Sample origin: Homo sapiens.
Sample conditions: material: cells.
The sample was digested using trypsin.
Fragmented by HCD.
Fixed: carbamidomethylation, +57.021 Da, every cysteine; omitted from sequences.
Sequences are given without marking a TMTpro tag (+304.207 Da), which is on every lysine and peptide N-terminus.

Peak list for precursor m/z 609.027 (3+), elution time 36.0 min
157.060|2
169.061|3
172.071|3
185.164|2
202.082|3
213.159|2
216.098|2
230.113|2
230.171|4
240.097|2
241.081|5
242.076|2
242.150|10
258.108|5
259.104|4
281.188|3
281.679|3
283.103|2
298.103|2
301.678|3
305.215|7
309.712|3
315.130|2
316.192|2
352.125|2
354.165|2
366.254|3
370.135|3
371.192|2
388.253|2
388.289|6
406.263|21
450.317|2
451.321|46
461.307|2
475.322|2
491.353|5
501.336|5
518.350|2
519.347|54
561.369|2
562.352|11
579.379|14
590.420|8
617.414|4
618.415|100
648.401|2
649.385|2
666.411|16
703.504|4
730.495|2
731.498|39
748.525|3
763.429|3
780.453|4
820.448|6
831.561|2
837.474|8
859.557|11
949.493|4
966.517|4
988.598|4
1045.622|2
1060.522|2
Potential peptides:
- TIVLQEGNSQK - confident
Modified residues: only the fixed ones
Chemical formula: C67[13C]14H139N17[15N]4O25
Cleavages seen: 10 of 10
Taxon: Homo sapiens
Neutral mass: 1824.059 Da
Order not shown by the fragments: none
Identified fragments: b3 (618.415), b2 (519.347), y1 (451.321), b4 (731.498), b1 (406.263), y3 (666.411), y2 (579.379), y2-NH3 (562.352), b5 (859.557), int(LQ) (242.150), y5 (837.474), a3 (590.420), intact tag (305.215), y5-NH3 (820.448), a2 (491.353), b2-H2O (501.336), int(QE) (258.108), y6 (966.517), y4 (780.453), b6 (988.598), a4 (703.504), int(GNS) (259.104), y6-NH3 (949.493), int(GN) (172.071), y2-NH3(2+) (281.679), int(NS) (202.082), y4-NH3 (763.429), y3-H2O (648.401), int(SQ) (216.098), b7 (1045.622), int(QE-H2O) (240.097), y2-H2O (561.369), int(QE-CO) (230.113), int(LQE) (371.192), a5 (831.561), y3-NH3 (649.385), int(IV-CO) (185.164), int(QEG) (315.130), int(IV) (213.159)